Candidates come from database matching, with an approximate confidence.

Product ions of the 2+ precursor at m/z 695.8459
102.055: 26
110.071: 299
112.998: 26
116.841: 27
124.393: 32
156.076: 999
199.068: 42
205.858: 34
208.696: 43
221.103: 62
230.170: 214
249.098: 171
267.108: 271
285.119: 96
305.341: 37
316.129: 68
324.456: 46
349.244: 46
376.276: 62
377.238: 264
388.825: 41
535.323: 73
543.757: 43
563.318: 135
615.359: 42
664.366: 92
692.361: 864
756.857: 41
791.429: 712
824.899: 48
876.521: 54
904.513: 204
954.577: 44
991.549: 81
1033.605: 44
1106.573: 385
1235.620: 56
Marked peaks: 156.08: y1, 285.12: y2, 377.24: b1, 563.32: b2, 692.36: b3, 791.43: b4, 904.51: b5, 991.55: b6, 1106.57: b7, 1235.62: b8, 267.11: y2-H2O, 349.24: a1, 535.32: a2, 664.37: a3, 876.52: a5, 316.13: int WE, 102.06: imm E, 110.07: imm H, 230.17: cleaved tag
Sequence: (+229.16)-FWEVISDEH (confidence 0.99)
Calculated mass: 1389.6768 Da | Explained intensity: 85% | Bond coverage: 8 of 8 | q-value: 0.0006 | Termini: one end was not made by the enzyme

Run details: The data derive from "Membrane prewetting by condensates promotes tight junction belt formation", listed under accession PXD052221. The sample originates from Canis lupus familiaris. Conditions of this sample: strain: MDCK-II. Peptides were generated by digestion with trypsin. Instrument used: Orbitrap Fusion Lumos.